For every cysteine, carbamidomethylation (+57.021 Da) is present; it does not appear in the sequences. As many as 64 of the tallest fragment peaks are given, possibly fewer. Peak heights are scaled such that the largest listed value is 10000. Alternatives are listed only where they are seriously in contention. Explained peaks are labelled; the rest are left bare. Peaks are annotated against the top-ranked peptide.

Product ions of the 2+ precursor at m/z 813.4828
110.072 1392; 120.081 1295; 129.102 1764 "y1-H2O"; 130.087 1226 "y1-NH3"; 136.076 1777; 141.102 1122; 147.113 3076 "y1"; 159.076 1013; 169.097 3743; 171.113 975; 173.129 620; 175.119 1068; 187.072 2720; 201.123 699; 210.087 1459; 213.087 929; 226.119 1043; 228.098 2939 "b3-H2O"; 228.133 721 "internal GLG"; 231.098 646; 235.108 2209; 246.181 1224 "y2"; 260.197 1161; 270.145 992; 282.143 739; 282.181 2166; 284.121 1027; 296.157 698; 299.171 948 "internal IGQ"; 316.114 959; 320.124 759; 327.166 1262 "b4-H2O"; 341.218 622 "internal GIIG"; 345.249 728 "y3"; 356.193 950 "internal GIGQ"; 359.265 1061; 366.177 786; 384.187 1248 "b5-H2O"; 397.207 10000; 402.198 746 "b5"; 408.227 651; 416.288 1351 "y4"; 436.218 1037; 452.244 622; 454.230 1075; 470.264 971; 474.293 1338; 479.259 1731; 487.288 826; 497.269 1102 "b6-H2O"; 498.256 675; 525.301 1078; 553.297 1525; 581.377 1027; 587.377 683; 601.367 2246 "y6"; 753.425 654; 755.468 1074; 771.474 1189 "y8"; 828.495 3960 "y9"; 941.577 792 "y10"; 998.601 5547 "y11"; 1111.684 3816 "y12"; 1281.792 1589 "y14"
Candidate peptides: {"GSTVGIIGLGGIGQAVVK": "99%"}
Molecular formula: C72H128N20O22
Explained intensity: 40%
Bond coverage: 12 of 17
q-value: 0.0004
Neutral mass: 1624.951 Da
Order taken from the database: G1-V4, G11-I12, G13-Q14

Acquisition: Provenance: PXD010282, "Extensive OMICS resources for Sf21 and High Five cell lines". Species listed for the study: Spodoptera frugiperda and Trichoplusia ni. Sample details: strain: Sf21; material: cells; extract: tryptic peptides, high pH reversed-phase prefractionated; method: MaxQuant Andromeda peak list, HCD FTMS. Digested with trypsin. Note that fragments of known charge are reported as if singly charged.